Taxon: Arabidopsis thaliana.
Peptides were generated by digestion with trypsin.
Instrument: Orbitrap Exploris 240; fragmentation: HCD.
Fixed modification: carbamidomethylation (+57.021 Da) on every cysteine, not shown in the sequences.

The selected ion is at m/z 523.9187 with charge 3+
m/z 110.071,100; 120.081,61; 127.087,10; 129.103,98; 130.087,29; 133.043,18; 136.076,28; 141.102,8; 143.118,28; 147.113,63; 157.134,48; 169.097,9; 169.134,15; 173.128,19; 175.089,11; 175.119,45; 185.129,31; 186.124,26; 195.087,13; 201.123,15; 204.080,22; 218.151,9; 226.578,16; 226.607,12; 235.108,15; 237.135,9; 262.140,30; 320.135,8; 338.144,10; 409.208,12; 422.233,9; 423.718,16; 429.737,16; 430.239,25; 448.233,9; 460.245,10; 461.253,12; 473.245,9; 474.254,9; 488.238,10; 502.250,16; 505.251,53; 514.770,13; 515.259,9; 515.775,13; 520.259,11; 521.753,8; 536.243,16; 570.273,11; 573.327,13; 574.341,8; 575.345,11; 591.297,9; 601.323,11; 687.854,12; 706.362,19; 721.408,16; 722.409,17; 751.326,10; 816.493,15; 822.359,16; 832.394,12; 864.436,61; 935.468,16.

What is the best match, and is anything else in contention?
GIHGHVFACAGNMAK (very strong)

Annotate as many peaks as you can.
147.11: y1, 218.15: y2, 520.26: y5, 591.30: y6, 751.33: y7, 822.36: y8, 502.25: b5, 601.32: b6, 129.10: y1-18, 130.09: y1-17, 201.12: y2-17, 143.12: a2, 573.33: a6, 110.07: imm. H, 120.08: imm. F, 133.04: imm. C(cam)

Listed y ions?
y1, y2, y5, y6, y7 and y8.

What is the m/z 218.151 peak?
m/z 218.151 is due to y2, that is, the last 2 residues (AK), charge 1+.